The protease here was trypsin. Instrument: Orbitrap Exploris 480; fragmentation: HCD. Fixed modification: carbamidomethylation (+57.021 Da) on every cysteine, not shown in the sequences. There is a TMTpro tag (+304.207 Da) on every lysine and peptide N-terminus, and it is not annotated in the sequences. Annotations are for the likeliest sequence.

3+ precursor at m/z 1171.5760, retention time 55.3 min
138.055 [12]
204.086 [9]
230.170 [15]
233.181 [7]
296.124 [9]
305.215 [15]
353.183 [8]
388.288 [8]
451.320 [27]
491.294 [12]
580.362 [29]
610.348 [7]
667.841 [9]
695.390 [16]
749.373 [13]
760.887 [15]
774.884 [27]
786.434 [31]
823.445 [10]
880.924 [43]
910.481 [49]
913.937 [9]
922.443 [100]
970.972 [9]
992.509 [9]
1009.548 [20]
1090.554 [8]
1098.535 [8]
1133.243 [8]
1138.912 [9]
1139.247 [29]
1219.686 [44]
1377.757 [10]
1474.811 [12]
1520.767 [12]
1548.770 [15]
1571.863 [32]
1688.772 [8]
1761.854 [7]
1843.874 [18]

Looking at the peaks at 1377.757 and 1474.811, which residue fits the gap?
The distance between the peaks is 97.054, which fits the residue mass of proline (P), 97.053.

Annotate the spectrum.
y1 (451.320); y2 (580.362); y3 (695.390); y4 (823.445); y5 (910.481); y6 (1009.548); y8 (1219.686); y8²⁺ (610.348); y10 (1377.757); y11 (1474.811); y12 (1571.863); y12²⁺ (786.434); b1 (491.294); b3 (749.373); b10 (1548.770); b10²⁺ (774.884); b12²⁺ (880.924); b6-NH3 (1090.554); b13-H3PO4 (1843.874); b13-H3PO4²⁺ (922.443); b14-H3PO4²⁺ (970.972); b17-H3PO4²⁺ (1098.535); a10 (1520.767); precursor-H3PO4³⁺ (1138.912); int PPGT (353.183); tag ion (305.215); precursor-H3PO4³⁺ isotope (1139.247)

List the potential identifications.
WEETRTPESQPDT(+79.97)PPGTPLVSQDEK
How sure: 99%

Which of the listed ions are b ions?
b1, b3, b10 and b12.

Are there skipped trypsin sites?
The peptide has 1, after R5.